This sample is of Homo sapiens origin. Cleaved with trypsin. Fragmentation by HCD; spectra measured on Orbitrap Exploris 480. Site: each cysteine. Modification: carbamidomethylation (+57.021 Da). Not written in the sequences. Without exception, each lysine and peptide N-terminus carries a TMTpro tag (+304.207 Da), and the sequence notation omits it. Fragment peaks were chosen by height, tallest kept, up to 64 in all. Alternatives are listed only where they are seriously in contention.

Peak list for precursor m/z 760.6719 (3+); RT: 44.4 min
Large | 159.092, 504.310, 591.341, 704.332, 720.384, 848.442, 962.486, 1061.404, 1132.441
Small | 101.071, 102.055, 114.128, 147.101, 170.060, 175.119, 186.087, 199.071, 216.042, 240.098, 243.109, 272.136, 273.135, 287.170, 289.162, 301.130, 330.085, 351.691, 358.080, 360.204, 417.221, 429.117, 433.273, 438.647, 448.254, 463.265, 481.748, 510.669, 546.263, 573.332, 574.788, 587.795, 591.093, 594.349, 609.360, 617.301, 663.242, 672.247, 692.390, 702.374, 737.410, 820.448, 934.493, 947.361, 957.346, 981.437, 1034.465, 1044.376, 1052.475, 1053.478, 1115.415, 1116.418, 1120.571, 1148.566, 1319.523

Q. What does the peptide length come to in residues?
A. 16 residues long.

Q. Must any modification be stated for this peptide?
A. Yes - phosphorylation on Y10.

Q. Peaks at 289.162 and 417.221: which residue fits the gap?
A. The step is 128.059; glutamine (Q) has residue mass 128.059 and matches it.

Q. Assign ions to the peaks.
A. imm(W) at 159.092, b6 at 962.486, y8 at 1061.404, y9 at 1132.441, b4 at 720.384, y6 at 704.332, b2 at 504.310, b5 at 848.442, b3 at 591.341, b1 at 433.273, y7 at 947.361, y4 at 546.263, y3 at 417.221, y5 at 617.301, y1 at 175.119, imm(E) at 102.055, internal-NY(ph) at 358.080, imm(Q) at 101.071, y2 at 289.162, y8-NH3 at 1044.376, internal-NW-CO at 273.135, y9-NH3 M+1 at 1116.418, b3-H2O at 573.332, imm(Y(ph)) at 216.042, a4 at 692.390, internal-NY(ph)-CO at 330.085, y9-NH3 at 1115.415, internal-QN at 243.109, b4-H2O at 702.374, a6 at 934.493, a7 at 1120.571, a5 at 820.448, internal-ANY(ph) at 429.117, internal-NW at 301.130, y2-NH3 at 272.136, internal-AN at 186.087, b7 at 1148.566

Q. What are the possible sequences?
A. QASEQNWANY(ph)SAEQNR, secure, 99%

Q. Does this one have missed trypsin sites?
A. Zero missed sites.

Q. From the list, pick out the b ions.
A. b1, b2, b3, b4, b5, b6 and b7.

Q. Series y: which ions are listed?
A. y1, y2, y3, y4, y5, y6, y7, y8 and y9.